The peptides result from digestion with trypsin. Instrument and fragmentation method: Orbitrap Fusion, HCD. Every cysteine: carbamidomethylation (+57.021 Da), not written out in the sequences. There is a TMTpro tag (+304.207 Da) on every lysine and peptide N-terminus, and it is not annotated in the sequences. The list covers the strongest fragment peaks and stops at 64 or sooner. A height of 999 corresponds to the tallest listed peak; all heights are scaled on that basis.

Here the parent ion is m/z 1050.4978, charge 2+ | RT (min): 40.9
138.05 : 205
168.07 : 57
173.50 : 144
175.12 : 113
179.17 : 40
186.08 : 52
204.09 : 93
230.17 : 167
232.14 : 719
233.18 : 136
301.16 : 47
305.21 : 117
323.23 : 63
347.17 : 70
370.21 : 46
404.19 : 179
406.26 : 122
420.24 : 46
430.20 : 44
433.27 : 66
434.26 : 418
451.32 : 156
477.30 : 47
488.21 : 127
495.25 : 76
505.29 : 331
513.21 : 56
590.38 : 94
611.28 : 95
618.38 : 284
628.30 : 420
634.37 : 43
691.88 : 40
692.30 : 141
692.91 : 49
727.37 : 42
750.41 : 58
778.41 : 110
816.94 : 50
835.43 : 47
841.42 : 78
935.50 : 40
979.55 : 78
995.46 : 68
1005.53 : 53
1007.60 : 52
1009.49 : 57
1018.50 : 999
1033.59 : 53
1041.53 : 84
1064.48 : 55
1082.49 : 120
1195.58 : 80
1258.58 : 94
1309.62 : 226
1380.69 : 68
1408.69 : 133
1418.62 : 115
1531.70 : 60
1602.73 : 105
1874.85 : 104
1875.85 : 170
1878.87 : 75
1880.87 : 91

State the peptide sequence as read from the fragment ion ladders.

With a charge of 2+, the precursor at m/z 1050.4978 amounts to 2098.981 Da as a neutral molecule.

Starting from water plus a proton (19.018), the y series reads from the C-terminus:
y1 175.12: +156.10 = R
y2 232.14: +57.02 = G
y3 347.17: +115.03 = D
y? 692.30: +345.13 = an open gap
y? 1018.50: +326.20 = an open gap
Step from the final y ion to the whole peptide (MH+): 1081.49 = an open gap

b-ion series, N-terminus onward, starting at 1.007 (a proton):
b1 434.26: +433.25 = E with the terminal +304.21
b2 505.29: +71.03 = A
b3 618.38: +113.09 = L/I
b4 778.41: +160.03 = C(+57.02)
b5 835.43: +57.02 = G
b6 995.46: +160.03 = C(+57.02)
b7 1082.49: +87.03 = S
b8 1195.58: +113.09 = L/I
b9 1309.62: +114.04 = N
b10 1408.69: +99.07 = V

So far the sequence reads EALCGCSLNV[345.13]DGR, with masses in place of the unread parts. Each L may be isoleucine.

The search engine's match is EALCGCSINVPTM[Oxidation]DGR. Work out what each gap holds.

PTM[Oxidation] weighs 345.136, for the gap of 345.13.
Whole peptide: calculated 2098.977 Da, measured 2098.981.

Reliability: 99%
What each peak is:
y(9)	1018.50
y(2)	232.14
y(6)-CH4SO	628.30
b(1)	434.26
b(2)	505.29
b(3)	618.38
b(9)	1309.62
y(6)	692.30
b(10)	1408.69
a(1)	406.26
b(7)	1082.49
whole tag	305.21
y(13)-CH4SO	1418.62
y(1)	175.12
b(4)	778.41
y(15)-CH4SO	1602.73
a(3)	590.38
y(12)-CH4SO	1258.58
y(10)-CH4SO	1041.53
b(8)	1195.58
y(8)-CH4SO	841.42
y(3)	347.17
a(10)	1380.69
b(6)	995.46
y(14)-CH4SO	1531.70
a(4)	750.41
b(7)-H2O	1064.48
b(5)	835.43
a(2)	477.30
y(4)-CH4SO	430.20
y(7)-CH4SO	727.37